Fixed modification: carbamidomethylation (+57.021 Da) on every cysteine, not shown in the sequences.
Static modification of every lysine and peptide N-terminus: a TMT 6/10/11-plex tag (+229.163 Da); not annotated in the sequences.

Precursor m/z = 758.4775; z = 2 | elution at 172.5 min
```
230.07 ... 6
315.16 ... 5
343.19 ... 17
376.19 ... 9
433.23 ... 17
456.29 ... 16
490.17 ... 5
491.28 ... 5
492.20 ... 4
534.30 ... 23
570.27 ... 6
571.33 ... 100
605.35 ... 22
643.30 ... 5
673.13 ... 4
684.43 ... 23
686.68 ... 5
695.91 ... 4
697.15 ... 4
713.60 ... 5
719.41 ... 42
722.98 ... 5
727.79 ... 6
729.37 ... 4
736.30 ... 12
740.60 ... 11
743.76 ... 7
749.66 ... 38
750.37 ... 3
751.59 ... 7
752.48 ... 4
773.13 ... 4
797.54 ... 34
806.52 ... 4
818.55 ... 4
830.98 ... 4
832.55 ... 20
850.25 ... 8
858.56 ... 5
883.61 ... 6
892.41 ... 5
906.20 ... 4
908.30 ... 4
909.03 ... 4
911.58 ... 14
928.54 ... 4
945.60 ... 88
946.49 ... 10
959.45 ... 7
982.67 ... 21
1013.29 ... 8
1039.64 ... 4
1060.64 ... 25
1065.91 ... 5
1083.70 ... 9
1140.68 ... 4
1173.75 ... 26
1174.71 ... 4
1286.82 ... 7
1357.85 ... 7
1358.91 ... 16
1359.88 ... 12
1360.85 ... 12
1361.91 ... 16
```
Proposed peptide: LLDLLNATGK, 99%
Monoisotopic mass: 1514.9438 Da
Precursor mass error: -2.2 ppm
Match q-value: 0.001
Protein's organism: Homo sapiens
Observed mass: 1514.940 Da
Residues the ladder does not order: none
Peaks accounted for: 376.19 [y1] | 433.23 [y2] | 534.30 [y3] | 605.35 [y4] | 719.41 [y5] | 832.55 [y6] | 945.60 [y7] | 1060.64 [y8] | 1173.75 [y9] | 343.19 [b1] | 456.29 [b2] | 571.33 [b3] | 684.43 [b4] | 797.54 [b5] | 911.58 [b6] | 982.67 [b7] | 1083.70 [b8] | 1140.68 [b9] | 928.54 [y7-NH3] | 315.16 [a1] | 883.61 [a6] | 749.66 [precursor-H2O++] | 946.49 [y7 13C] | 1174.71 [y9 13C]

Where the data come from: The sample was prepared from Homo sapiens. Peptides were produced with trypsin as the protease. Which instrument and fragmentation? Orbitrap Fusion and CID. MS2 resolution: low (0.5 m/z tolerance).